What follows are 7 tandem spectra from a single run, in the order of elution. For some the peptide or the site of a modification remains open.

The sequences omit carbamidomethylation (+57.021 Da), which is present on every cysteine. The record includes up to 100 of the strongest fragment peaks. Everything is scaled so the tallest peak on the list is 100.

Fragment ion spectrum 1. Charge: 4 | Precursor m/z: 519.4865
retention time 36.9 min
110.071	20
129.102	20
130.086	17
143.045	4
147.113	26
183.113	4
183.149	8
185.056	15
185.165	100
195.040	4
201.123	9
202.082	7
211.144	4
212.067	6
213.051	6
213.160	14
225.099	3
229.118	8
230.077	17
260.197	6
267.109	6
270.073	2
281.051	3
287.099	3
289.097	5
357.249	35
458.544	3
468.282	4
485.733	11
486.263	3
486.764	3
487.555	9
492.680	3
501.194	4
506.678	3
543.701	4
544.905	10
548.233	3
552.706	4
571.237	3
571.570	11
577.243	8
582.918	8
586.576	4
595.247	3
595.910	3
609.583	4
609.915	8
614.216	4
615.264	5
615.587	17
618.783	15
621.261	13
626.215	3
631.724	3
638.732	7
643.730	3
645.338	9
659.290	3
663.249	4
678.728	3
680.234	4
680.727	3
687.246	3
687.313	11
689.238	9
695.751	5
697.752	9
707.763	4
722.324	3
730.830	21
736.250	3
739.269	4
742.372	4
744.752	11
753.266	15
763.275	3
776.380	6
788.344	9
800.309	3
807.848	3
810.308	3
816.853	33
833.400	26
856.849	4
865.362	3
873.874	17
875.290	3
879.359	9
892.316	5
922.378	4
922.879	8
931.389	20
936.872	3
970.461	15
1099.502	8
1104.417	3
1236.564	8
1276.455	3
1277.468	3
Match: VIDNGDSHHEHGMCQPLK at M+1 (99%)
Explained intensity: 66%
Bond coverage: 15 of 17
Species: Dehalobacter restrictus
Observed mass: 2073.917 Da (M+1 peak)
Fragment ions: [(110.071, "immonium H"), (129.102, "y1-H2O"), (130.086, "y1-NH3"), (147.113, "y1"), (183.149, "int. PL-CO"), (185.165, "a2"), (201.123, "int. ID-CO"), (202.082, "int. DN-CO"), (211.144, "int. PL"), (213.160, "b2"), (225.099, "int. SH"), (229.118, "int. ID"), (230.077, "int. DN"), (260.197, "y2"), (267.109, "int. HE"), (287.099, "int. DNG"), (289.097, "int. CQ"), (357.249, "y3"), (458.544, "y11³⁺"), (468.282, "y4-NH3"), (485.733, "y8²⁺"), (487.555, "y12³⁺"), (544.905, "y14³⁺"), (582.918, "y15³⁺"), (618.783, "y10²⁺"), (645.338, "y5"), (687.313, "y11²⁺"), (730.830, "y12²⁺"), (776.380, "y6"), (788.344, "y13²⁺"), (807.848, "y14-H2O²⁺"), (816.853, "y14²⁺"), (833.400, "y7"), (865.362, "y15-NH3²⁺"), (873.874, "y15²⁺"), (922.378, "y16-H2O²⁺"), (922.879, "y16-NH3²⁺"), (931.389, "y16²⁺"), (970.461, "y8"), (1099.502, "y9"), (1236.564, "y10")]

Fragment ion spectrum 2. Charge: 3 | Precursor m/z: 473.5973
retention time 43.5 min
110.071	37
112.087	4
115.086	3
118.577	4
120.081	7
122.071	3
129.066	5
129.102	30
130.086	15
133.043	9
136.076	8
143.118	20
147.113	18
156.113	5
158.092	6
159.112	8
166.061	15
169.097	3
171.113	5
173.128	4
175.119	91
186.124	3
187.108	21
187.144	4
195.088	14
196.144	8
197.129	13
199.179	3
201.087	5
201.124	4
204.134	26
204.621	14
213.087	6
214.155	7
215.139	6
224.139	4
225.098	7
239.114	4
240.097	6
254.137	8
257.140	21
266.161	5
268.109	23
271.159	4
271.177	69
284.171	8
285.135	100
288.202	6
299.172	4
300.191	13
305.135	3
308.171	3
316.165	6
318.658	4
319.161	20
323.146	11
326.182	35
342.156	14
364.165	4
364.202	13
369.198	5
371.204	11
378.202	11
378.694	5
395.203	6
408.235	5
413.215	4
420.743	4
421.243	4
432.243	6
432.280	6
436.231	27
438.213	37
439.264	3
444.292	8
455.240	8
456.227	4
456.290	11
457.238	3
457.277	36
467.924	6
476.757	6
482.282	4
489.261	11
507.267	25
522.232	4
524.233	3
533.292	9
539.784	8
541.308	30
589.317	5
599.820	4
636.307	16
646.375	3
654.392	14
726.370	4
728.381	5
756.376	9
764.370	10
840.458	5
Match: QLVTHGHITIN(deam)GK (99%)
Explained intensity: 22%
Bond coverage: 10 of 12
Species: Dehalobacter restrictus
Observed mass: 1417.770 Da
Fragment ions: [(110.071, "immonium H"), (129.102, "y1-H2O"), (130.086, "y1-NH3"), (147.113, "y1"), (186.124, "y2-H2O"), (187.108, "y2-NH3"), (204.134, "y2"), (214.155, "a2"), (224.139, "b2-H2O"), (319.161, "y3"), (378.202, "b7-H2O²⁺"), (378.694, "b7-NH3²⁺"), (432.243, "y4"), (467.924, "parent-NH3³⁺"), (489.261, "y9²⁺"), (533.292, "y5"), (539.784, "y10²⁺"), (589.317, "y11²⁺"), (599.820, "b11-NH3²⁺"), (646.375, "y6"), (756.376, "b7-NH3"), (840.458, "y8")]

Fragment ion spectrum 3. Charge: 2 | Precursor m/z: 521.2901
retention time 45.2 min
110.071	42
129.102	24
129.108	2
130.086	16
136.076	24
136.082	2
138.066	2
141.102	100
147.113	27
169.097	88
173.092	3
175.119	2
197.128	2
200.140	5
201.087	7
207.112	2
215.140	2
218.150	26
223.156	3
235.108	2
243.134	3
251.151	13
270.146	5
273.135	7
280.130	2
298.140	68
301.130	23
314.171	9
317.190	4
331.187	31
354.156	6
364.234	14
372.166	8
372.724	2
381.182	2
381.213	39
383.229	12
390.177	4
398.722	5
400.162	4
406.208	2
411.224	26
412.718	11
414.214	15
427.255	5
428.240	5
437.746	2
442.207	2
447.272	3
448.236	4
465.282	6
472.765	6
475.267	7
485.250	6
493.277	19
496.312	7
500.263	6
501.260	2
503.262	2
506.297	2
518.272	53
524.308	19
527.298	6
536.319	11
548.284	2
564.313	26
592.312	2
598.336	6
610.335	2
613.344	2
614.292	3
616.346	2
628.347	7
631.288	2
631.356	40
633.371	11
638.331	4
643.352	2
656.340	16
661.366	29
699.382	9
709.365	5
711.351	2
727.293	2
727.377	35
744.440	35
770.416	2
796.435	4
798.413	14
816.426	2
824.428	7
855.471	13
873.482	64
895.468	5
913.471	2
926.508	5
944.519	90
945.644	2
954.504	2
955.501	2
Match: PAEILHYAK (99%)
Explained intensity: 83%
Bond coverage: 8 of 8
Species: Dehalobacter restrictus
Observed mass: 1040.566 Da
Fragment ions: [(110.071, "immonium H"), (129.102, "y1-H2O"), (130.086, "y1-NH3"), (136.076, "immonium Y"), (141.102, "a2"), (147.113, "y1"), (169.097, "b2"), (173.092, "int. AE-CO"), (200.140, "y2-H2O"), (201.087, "int. AE"), (207.112, "int. YA-CO"), (215.140, "int. EI-CO"), (218.150, "y2"), (223.156, "int. LH-CO"), (235.108, "int. YA"), (243.134, "int. EI"), (251.151, "int. LH"), (270.146, "a3"), (273.135, "int. HY-CO"), (280.130, "b3-H2O"), (298.140, "b3"), (301.130, "int. HY"), (314.171, "int. AEI"), (331.187, "b6²⁺"), (364.234, "int. ILH"), (372.166, "int. HYA"), (372.724, "y6²⁺"), (381.213, "y3"), (383.229, "a4"), (411.224, "b4"), (412.718, "b7²⁺"), (414.214, "int. LHY"), (427.255, "int. AEIL"), (428.240, "y7-H2O²⁺"), (448.236, "b8²⁺"), (472.765, "y8²⁺"), (485.250, "int. LHYA"), (493.277, "int. EILH"), (496.312, "a5"), (500.263, "y4-H2O"), (506.297, "b5-H2O"), (518.272, "y4"), (524.308, "b5"), (527.298, "int. ILHY"), (631.356, "y5"), (633.371, "a6"), (643.352, "b6-H2O"), (661.366, "b6"), (744.440, "y6"), (796.435, "a7"), (824.428, "b7"), (855.471, "y7-H2O"), (873.482, "y7"), (895.468, "b8"), (926.508, "y8-H2O"), (944.519, "y8")]

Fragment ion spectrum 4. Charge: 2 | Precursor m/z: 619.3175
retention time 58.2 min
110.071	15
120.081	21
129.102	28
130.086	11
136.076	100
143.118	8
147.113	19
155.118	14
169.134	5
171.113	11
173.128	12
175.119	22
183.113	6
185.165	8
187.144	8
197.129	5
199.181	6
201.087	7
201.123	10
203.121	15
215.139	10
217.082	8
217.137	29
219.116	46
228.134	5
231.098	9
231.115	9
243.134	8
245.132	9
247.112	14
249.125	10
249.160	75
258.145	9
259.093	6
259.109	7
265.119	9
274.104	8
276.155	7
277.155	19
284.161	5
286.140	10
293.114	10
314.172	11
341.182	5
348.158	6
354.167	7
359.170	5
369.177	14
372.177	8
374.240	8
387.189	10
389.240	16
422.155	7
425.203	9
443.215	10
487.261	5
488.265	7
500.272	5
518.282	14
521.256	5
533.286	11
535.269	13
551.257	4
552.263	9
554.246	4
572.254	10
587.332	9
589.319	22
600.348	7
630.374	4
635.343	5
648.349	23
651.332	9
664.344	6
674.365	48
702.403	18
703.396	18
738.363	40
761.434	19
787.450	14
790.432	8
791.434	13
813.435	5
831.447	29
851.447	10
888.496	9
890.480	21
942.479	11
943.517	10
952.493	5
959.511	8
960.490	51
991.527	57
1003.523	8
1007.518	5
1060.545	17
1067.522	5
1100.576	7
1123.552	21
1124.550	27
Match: IYEELAELEK at M+1 (90%)
Explained intensity: 37%
Bond coverage: 9 of 9
Species: Dehalobacter restrictus
Observed mass: 1236.620 Da (M+1 peak)
Fragment ions: [(129.102, "y1-H2O"), (130.086, "y1-NH3"), (136.076, "immonium Y"), (147.113, "y1"), (249.160, "a2"), (258.145, "y2-H2O"), (276.155, "y2"), (277.155, "b2"), (314.172, "int. ELA"), (354.167, "int. EEL-H2O"), (372.177, "int. EEL"), (389.240, "y3"), (422.155, "int. YEE"), (443.215, "int. EELA"), (500.272, "y4-H2O"), (518.282, "y4"), (589.319, "y5"), (702.403, "y6"), (813.435, "y7-H2O"), (831.447, "y7"), (942.479, "y8-H2O"), (960.490, "y8"), (1123.552, "y9"), (1124.550, "y9+i")]

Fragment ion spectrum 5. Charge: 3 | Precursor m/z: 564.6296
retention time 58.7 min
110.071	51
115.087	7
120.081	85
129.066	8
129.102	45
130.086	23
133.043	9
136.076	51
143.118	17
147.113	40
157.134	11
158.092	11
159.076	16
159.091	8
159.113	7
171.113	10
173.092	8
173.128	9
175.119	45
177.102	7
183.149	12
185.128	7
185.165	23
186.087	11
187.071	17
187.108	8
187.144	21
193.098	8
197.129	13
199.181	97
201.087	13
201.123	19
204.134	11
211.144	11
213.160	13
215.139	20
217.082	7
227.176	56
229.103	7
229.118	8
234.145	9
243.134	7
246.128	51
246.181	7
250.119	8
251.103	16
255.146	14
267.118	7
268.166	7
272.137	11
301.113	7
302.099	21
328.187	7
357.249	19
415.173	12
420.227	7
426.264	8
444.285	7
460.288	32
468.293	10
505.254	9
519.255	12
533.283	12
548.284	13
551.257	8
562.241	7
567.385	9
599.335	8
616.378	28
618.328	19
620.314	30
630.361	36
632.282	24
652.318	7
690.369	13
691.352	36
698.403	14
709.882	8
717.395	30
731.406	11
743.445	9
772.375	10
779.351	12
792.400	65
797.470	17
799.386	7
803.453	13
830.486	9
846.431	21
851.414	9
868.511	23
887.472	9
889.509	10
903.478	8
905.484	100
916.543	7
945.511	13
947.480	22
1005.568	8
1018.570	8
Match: CIAN(deam)NLHAVVMPVPR (45%); else CIANN(deam)LHAVVMPVPR (35%); else something else (20%)
Observed mass: 1690.867 Da
Fragment ions (top candidate): [(110.071, "immonium H"), (133.043, "a1"), (158.092, "y1-NH3"), (175.119, "y1"), (246.128, "a2"), (255.146, "y2-NH3"), (468.293, "y4"), (599.335, "y5"), (652.318, "b12-H2O²⁺"), (698.403, "y6"), (709.882, "y13²⁺"), (797.470, "y7"), (868.511, "y8"), (1005.568, "y9")]

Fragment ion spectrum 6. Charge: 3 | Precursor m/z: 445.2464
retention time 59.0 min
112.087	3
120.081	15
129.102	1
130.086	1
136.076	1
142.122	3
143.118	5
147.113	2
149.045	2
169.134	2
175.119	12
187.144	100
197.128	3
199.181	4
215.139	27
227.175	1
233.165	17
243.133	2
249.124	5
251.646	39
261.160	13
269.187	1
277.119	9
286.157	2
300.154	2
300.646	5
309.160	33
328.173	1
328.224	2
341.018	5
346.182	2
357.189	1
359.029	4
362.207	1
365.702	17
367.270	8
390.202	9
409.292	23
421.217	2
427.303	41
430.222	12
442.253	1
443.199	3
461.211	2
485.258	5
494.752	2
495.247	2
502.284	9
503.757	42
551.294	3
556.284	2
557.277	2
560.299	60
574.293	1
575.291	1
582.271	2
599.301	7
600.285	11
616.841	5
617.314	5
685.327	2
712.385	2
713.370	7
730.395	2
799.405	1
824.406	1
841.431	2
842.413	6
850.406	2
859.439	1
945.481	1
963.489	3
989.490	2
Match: TLLFEIN(deam)GNRR (99%)
Explained intensity: 78%
Bond coverage: 8 of 10
Species: Dehalobacter restrictus
Observed mass: 1332.717 Da
Fragment ions: [(112.087, "immonium R-NH3"), (120.081, "immonium F"), (175.119, "y1"), (187.144, "a2"), (197.128, "b2-H2O"), (199.181, "int. LL-CO"), (215.139, "b2"), (227.175, "int. LL"), (233.165, "int. LF-CO"), (243.133, "y4-NH3²⁺"), (249.124, "int. FE-CO"), (251.646, "y4²⁺"), (261.160, "int. LF"), (277.119, "int. FE"), (300.646, "y5-NH3²⁺"), (309.160, "y5²⁺"), (328.173, "int. GNR"), (328.224, "b3"), (357.189, "y6-NH3²⁺"), (365.702, "y6²⁺"), (390.202, "int. LFE"), (421.217, "y7-H2O²⁺"), (430.222, "y7²⁺"), (443.199, "int. N(deam)GNR"), (485.258, "y4-NH3"), (494.752, "y8-H2O²⁺"), (495.247, "y8-NH3²⁺"), (502.284, "y4"), (503.757, "y8²⁺"), (551.294, "y9-H2O²⁺"), (560.299, "y9²⁺"), (600.285, "y5-NH3"), (616.841, "y10²⁺"), (617.314, "y5"), (713.370, "y6-NH3"), (730.395, "y6"), (841.431, "y7-H2O"), (842.413, "y7-NH3"), (859.439, "y7"), (989.490, "y8-NH3")]

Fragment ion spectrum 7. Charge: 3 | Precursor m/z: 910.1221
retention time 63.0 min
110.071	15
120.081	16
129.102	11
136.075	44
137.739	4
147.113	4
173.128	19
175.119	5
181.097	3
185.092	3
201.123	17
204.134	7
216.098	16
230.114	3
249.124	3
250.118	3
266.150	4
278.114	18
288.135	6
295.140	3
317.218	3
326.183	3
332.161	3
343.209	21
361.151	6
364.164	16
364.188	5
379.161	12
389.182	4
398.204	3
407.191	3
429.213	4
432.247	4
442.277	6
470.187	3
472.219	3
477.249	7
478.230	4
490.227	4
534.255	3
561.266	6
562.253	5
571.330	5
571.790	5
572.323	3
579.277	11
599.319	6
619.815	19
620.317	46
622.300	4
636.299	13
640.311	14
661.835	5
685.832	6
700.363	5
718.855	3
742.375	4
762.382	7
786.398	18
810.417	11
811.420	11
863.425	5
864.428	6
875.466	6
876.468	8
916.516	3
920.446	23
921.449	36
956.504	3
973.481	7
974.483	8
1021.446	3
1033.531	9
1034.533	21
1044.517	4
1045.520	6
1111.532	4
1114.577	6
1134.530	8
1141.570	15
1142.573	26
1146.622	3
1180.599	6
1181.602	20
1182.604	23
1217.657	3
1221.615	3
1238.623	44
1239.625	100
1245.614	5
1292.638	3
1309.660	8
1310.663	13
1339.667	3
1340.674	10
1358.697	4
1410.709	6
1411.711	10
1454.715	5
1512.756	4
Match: KQEIYDEDLHVLMGTGIPEQN(deam)GIK (55%); else something else (45%)
Observed mass: 2727.344 Da
Fragment ions: [(110.071, "immonium H"), (120.081, "b2-H2O²⁺"), (129.102, "y1-H2O"), (136.075, "immonium Y"), (147.113, "y1"), (185.092, "b3-NH3²⁺"), (317.218, "y3"), (432.247, "y4"), (636.299, "b10²⁺"), (685.832, "b11²⁺"), (742.375, "b12²⁺"), (786.398, "y7"), (956.504, "y9"), (1021.446, "b8"), (1114.577, "y11"), (1134.530, "b9"), (1245.614, "y12"), (1358.697, "y13")]

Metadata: Sample origin: Dehalobacter restrictus. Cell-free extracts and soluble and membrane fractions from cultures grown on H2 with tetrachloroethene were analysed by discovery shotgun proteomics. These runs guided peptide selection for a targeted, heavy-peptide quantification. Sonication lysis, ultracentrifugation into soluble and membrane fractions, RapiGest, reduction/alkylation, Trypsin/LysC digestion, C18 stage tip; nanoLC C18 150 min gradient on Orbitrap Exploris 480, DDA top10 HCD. Enzyme: trypsin. Instrument and fragmentation method: Orbitrap Exploris 480, HCD.